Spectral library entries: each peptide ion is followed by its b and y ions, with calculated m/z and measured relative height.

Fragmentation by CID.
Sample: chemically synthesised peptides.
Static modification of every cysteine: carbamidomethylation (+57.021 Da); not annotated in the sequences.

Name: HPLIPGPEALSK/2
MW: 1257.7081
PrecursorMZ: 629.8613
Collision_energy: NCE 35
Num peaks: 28
234.14 38 y2
235.12 487 b2
308.18 8 b6(2+)
322.68 11 y6(2+)
347.23 16 y3
348.20 52 b3
351.20 12 y7(2+)
418.27 90 y4
421.23 8 b8(2+)
456.26 72 y9(2+)
461.29 246 b4
513.29 33 b10(2+)
547.31 90 y5
556.81 88 b11(2+)
558.34 66 b5
561.33 839 y11(2+)
615.36 69 b6
644.36 34 y6
701.38 37 y7
712.41 36 b7
798.44 999 y8
841.46 71 b8
911.52 213 y9
912.49 142 b9
1024.60 798 y10
1025.58 366 b10
1112.61 142 b11
1121.66 153 y11

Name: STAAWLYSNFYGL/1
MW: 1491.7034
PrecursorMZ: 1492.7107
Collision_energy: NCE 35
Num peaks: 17
499.26 22 y4
517.24 14 b5
613.30 7 y5
630.32 44 b6
700.33 62 y6
793.39 165 b7
863.39 256 y7
880.42 55 b8
976.48 302 y8
994.46 81 b9
1141.53 999 b10
1162.56 221 y9
1233.59 112 y10
1304.59 843 b11
1304.63 843 y11
1361.62 252 b12
1405.68 3 y12

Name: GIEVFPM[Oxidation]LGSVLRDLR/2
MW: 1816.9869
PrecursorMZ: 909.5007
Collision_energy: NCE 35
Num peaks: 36
288.20 682 y2
300.16 26 b3
399.22 24 b4
403.23 25 y3
458.27 5 y8(2+)
546.29 25 b5
559.33 12 y4
588.33 10 y10(2+)
636.86 73 y11(2+)
643.34 13 b6
672.42 18 y5
708.39 10 b13(2+)
710.39 51 y12(2+)
759.93 216 y13(2+)
765.90 13 b14(2+)
771.48 31 y6
790.38 40 b7
822.44 22 b15(2+)
824.45 68 y14(2+)
858.52 41 y7
880.99 50 y15(2+)
903.46 8 b8
915.54 15 y8
960.49 6 b9
1028.62 30 y9
1047.52 12 b10
1146.59 13 b11
1175.66 10 y10
1259.67 9 b12
1272.71 38 y11
1415.77 24 b13
1419.78 3 y12
1518.85 2 y13
1530.80 999 b14
1643.88 52 b15
1647.89 3 y14

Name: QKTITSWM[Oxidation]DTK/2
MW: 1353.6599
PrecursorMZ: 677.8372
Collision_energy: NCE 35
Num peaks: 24
248.16 633 y2
257.16 58 b2
330.19 23 b6(2+)
358.21 86 b3
363.19 77 y3
392.17 7 y6(2+)
423.23 22 b7(2+)
471.29 78 b4
499.24 22 y8(2+)
510.22 104 y4
554.26 239 b9(2+)
572.34 498 b5
604.78 80 b10(2+)
659.37 999 b6
696.30 116 y5
783.33 325 y6
845.45 23 b7
884.38 542 y7
992.49 23 b8
997.47 196 y8
1098.51 582 y9
1107.51 374 b9
1208.56 62 b10
1226.61 22 y10

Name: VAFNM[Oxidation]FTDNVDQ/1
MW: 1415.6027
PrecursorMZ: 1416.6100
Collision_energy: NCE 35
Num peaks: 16
432.22 1 b4
475.21 9 y4
579.26 22 b5
590.24 12 y5
691.29 31 y6
726.33 55 b6
827.38 36 b7
838.36 108 y7
942.40 205 b8
985.39 109 y8
1056.45 203 b9
1099.44 62 y9
1155.51 999 b10
1246.50 104 y10
1270.54 503 b11
1317.54 27 y11

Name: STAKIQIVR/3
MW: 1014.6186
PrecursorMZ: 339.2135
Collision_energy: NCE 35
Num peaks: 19
175.12 5 y1
189.09 167 b2
194.14 2 y3(2+)
251.16 1 b5(2+)
258.17 4 y4(2+)
260.12 1 b3
274.19 14 y2
315.18 17 b6(2+)
371.73 5 b7(2+)
378.76 32 y6(2+)
387.27 30 y3
388.22 7 b4
414.28 999 y7(2+)
464.80 120 y8(2+)
501.30 2 b5
515.33 5 y4
628.41 12 y5
629.36 7 b6
742.45 1 b7